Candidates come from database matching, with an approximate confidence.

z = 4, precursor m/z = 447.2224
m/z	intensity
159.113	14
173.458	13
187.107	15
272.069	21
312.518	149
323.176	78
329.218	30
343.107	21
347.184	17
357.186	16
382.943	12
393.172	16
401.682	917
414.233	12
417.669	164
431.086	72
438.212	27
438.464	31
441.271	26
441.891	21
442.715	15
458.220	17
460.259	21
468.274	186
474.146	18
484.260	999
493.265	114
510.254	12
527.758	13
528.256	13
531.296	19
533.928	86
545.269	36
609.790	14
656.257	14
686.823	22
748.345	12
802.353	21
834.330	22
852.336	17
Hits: no reliable match

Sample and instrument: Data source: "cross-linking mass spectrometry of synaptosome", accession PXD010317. organism=Mus musculus. Recorded for this sample: run type: fraction series; strain: C57BL/6; material: hippocampus; extract: synaptosome fraction; treatment: DSSO cross-linking; fraction: SCX fraction 18. For digestion, trypsin was used. For these measurements the instrument was LTQ Orbitrap Elite and fragmentation was done by CID.